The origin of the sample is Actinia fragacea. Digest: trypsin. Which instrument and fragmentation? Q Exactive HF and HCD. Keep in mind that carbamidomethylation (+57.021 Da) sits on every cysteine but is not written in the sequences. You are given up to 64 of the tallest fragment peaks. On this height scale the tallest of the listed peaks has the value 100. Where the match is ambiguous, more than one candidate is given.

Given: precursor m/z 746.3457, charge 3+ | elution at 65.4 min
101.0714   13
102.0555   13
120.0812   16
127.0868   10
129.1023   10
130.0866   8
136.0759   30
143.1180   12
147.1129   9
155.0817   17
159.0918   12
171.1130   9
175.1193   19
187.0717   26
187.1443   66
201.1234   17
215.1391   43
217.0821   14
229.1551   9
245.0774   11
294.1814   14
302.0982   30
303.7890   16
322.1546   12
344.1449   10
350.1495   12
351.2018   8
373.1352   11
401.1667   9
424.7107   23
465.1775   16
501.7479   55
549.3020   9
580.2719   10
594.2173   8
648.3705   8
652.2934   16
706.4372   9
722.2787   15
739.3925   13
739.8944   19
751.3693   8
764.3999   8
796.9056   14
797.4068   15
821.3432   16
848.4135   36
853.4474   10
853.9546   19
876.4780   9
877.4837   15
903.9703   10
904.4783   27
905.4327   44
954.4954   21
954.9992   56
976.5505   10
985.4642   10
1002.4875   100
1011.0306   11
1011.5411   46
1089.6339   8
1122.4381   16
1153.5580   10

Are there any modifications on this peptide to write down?
Negative.

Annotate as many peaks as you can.
y1 +K	147.1129
y2 +F	294.1814
y5 +NDE	652.2934
y7 +PV	848.4135
y7(2+)	424.7107
y8 +G	905.4327
y9 +P	1002.4875
y9(2+)	501.7479
b2 +YW	350.1495
b3 +D	465.1775
b4 +E	594.2173
b5 +Q	722.2787
b6 +V	821.3432
b9 +GED	1122.4381
y1-H2O	129.1023
y1-NH3	130.0866
y9-NH3	985.4642
a2	322.1546
int GED	302.0982
int PGPV	351.2018
int DEQ	373.1352
int VGED	401.1667
int PGPVND	580.2719
imm(Q)	101.0714
imm(E)	102.0555
imm(F)	120.0812
imm(Y)	136.0759
imm(W)	159.0918

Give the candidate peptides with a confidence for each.
YWDEQVGEDLPGPVNDEFK
Reliability: 90%
Alternative assignments: none close

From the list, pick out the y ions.
y1, y2, y5, y7, y8 and y9.

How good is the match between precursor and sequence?
m/z calculated: 746.3393. Resulting error: +8.6 ppm.

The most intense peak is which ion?
The annotation at m/z 1002.4875 is y9, which stands for the last 9 residues (PGPVNDEFK), charge 1+.